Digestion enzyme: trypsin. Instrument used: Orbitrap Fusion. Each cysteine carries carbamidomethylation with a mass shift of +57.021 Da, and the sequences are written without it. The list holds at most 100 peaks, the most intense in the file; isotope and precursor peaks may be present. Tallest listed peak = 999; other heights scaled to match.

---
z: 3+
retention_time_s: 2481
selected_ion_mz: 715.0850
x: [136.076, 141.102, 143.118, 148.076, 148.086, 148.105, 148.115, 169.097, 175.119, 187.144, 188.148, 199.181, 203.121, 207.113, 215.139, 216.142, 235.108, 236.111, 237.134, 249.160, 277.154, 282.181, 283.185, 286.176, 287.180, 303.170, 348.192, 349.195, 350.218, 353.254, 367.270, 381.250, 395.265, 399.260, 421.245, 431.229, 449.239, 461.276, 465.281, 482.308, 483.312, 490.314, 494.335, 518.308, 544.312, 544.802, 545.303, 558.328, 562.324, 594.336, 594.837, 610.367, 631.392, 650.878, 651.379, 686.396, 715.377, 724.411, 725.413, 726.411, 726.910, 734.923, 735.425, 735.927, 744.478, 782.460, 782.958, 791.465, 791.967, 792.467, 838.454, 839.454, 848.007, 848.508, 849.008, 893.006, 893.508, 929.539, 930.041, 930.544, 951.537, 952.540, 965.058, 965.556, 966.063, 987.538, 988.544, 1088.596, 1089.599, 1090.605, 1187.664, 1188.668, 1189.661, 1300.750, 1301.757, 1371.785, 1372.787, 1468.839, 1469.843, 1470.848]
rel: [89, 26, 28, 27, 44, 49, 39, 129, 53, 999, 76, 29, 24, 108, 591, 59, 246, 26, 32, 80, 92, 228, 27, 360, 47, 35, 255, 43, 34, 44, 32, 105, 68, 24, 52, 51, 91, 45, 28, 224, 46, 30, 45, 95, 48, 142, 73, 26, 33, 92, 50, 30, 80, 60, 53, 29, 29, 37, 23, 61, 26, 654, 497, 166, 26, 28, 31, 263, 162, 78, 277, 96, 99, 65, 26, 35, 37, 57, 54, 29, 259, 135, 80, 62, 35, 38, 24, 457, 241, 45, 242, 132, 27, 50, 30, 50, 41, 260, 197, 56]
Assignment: TLAYILPAIVHINNQPPIR
How sure: 99%
Not ruled out: none found
Mods: none | Calculated monoisotopic mass: 2142.2313 Da | Matched intensity: 94% | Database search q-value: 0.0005 | Residues whose order the peaks leave open: T1-L2, P16-I18
Interpreted peaks:
mz,ion
187.14,a2
734.92,y13^2+
215.14,b2
735.43,y13^2+ isotope
1088.60,y9
286.18,b3
838.45,y7
791.47,y14^2+
1468.84,y13
951.54,y8
348.19,internal LAY
235.11,internal AY
1187.66,y10
1089.60,y9 isotope
282.18,internal LPA
482.31,y4
1469.84,y13 isotope
735.93,y13^2+ 2nd isotope
791.97,y14^2+ isotope
544.80,y9^2+
952.54,y8 isotope
1188.67,y10 isotope
169.10,internal PA
207.11,internal AY-CO
381.25,internal PAIV
848.01,y15^2+
839.45,y7 isotope
518.31,internal PAIVH
594.34,y10^2+
277.15,internal YI
449.24,b4
136.08,Imm-Y
249.16,internal YI-CO
631.39,internal PAIVHI
965.06,y17^2+
792.47,y14^2+ 2nd isotope
188.15,a2 isotope
545.30,y9^2+ isotope
395.27,internal ILPA
848.51,y15^2+ isotope
965.56,y17^2+ isotope
726.41,y13-NH3^2+
650.88,y11^2+
216.14,b2 isotope
929.54,y16^2+
1470.85,y13 2nd isotope
930.04,y16^2+ isotope
175.12,y1
651.38,y11^2+ isotope
421.25,a4
431.23,b4-H2O
1300.75,y11
1371.79,y12
594.84,y10^2+ isotope
544.31,b5-H2O
287.18,b3 isotope
483.31,y4 isotope
1090.61,y9 2nd isotope
461.28,internal LAYI
349.20,internal LAY isotope
1372.79,y12 isotope
724.41,y6
966.06,y17^2+ 2nd isotope
350.22,internal IVH
562.32,b5
237.13,internal VH
782.96,y14-NH3^2+
1301.76,y11 isotope
610.37,y5
930.54,y16^2+ 2nd isotope
686.40,y12^2+
465.28,y4-NH3
283.19,internal LPA isotope
1189.66,y10 2nd isotope
141.10,internal PA-CO
236.11,internal AY isotope
849.01,y15^2+ 2nd isotope
726.91,y13-NH3^2+ isotope
725.41,y6 isotope